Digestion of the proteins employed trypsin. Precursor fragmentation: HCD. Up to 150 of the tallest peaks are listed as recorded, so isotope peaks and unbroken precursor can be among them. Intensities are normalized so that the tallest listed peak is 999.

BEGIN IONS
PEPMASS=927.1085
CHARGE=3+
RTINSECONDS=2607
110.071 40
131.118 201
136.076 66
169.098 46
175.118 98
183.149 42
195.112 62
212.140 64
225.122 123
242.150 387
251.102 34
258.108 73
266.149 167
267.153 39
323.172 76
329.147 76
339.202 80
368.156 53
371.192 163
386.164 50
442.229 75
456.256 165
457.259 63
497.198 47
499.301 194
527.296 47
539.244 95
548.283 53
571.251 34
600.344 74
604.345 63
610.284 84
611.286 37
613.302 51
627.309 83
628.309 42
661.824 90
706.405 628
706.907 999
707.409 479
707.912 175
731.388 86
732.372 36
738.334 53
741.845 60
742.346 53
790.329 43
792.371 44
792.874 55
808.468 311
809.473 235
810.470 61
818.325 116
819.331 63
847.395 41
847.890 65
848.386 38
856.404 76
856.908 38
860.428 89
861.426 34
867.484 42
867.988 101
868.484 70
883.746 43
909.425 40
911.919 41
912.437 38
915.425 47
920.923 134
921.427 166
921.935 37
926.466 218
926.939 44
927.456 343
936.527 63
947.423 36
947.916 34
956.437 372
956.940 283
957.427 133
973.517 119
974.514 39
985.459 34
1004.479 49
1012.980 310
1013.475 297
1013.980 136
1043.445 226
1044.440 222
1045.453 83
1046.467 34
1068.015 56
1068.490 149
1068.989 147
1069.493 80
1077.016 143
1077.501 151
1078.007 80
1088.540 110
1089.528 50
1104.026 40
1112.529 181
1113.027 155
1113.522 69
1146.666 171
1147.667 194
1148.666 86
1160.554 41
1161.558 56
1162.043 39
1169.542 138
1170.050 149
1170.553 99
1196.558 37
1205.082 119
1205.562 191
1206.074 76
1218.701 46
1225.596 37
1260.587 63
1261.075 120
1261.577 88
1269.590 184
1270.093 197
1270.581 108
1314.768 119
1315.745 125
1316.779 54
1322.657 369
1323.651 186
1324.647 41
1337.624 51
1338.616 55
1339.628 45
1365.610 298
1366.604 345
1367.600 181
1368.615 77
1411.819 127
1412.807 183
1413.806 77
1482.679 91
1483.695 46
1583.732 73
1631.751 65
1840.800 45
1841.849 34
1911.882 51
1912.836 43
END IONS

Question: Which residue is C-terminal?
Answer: R (arginine).

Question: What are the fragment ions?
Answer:
- y1, 175.118
- y4, 499.301
- y5, 600.344
- y6, 731.388
- y7, 860.428
- y8, 973.517
- y9, 1088.540
- y10, 1225.596
- y10 2+, 613.302
- y11, 1322.657
- y11 2+, 661.824
- y12, 1482.679
- y12 2+, 741.845
- y13, 1583.732
- y13 2+, 792.371
- y14 2+, 856.404
- y15 2+, 920.923
- y16, 1911.882
- y16 2+, 956.437
- y17 2+, 1012.980
- y18 2+, 1077.016
- y19 2+, 1112.529
- y20 2+, 1169.542
- y21 2+, 1205.082
- y22 2+, 1269.590
- b2, 242.150
- b3, 371.192
- b4, 442.229
- b6, 627.309
- y14-H2O 2+, 847.395
- y14-NH3 2+, 847.890
- y15-H2O 2+, 911.919
- y16-H2O 2+, 947.423
- y17-NH3 2+, 1004.479
- y18-H2O 2+, 1068.015
- y18-NH3 2+, 1068.490
- y19-NH3 2+, 1104.026
- y20-H2O 2+, 1160.554
- y21-NH3 2+, 1196.558
- y22-H2O 2+, 1260.587
- y22-NH3 2+, 1261.075
- b2-NH3, 225.122
- b5-NH3, 539.244
- b6-NH3, 610.284
- b7-NH3, 738.334
- precursor-NH3 3+, 921.427
- internal-QE, 258.108
- internal-QEA, 329.147
- internal-EANA, 386.164
- Imm-H, 110.071
- b6-NH3 isotope, 611.286
- b6 isotope, 628.309
- y12 2+ isotope, 742.346
- y13 2+ isotope, 792.874
- y14-NH3 2+ isotope, 848.386
- y14 2+ isotope, 856.908
- y7 isotope, 861.426
- y16 2+ isotope, 956.940
- y8 isotope, 974.514
- y17 2+ isotope, 1013.475
- y17 2+ 2nd isotope, 1013.980
- y18-NH3 2+ isotope, 1068.989
- y18-NH3 2+ 2nd isotope, 1069.493
- y19 2+ isotope, 1113.027
- y19 2+ 2nd isotope, 1113.522
- y20 2+ isotope, 1170.050
- y20 2+ 2nd isotope, 1170.553
- y22-NH3 2+ isotope, 1261.577
- y22 2+ isotope, 1270.093
- y11 isotope, 1323.651
- y11 2nd isotope, 1324.647

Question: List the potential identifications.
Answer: LQEANAQLAEQTC(cam)PHDLEMTPVQR
Probability: 0.99
Further peaks fit a co-eluting peptide: YSEATEHPGAPPQPPAPLQPALAPPSR (3+), giving b2 251.102, y4 456.256, y5 527.296, y8 808.468, y9 936.527, b10 1043.445, y11 1146.666, b13 1365.610